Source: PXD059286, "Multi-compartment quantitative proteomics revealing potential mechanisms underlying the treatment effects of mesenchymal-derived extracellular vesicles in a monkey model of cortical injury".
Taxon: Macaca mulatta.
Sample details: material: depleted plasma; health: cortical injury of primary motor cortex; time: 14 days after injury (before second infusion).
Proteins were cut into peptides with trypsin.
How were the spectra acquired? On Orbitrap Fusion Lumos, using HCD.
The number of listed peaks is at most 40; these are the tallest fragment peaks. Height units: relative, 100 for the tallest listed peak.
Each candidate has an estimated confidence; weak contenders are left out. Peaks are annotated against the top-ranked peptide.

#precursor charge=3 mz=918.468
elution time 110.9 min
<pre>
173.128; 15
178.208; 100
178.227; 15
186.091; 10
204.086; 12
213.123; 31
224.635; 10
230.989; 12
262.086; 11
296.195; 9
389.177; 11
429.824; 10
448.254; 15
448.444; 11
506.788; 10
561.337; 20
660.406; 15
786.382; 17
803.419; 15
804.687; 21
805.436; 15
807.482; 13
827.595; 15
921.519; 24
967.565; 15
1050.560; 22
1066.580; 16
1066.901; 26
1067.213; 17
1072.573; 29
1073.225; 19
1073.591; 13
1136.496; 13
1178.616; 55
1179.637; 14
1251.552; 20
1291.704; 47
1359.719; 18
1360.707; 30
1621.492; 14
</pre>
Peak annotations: 448.254 (y4), 561.337 (y5), 660.406 (y6), 807.482 (y7), 921.519 (y8), 1050.560 (y9), 1178.616 (y10), 1291.704 (y11)
Assignment: LTNAEGKDFC[Carbamidomethyl]GGVIIQENFVLTTAR
Posterior probability: 90%
Alternative assignments: none in contention
Mods: carbamidomethylation on C10
Chemical formula: C120H193N33O39S
Explained intensity: 26%
Cleavages seen: 8 of 24
Order taken from the database: L1-I14, T22-R25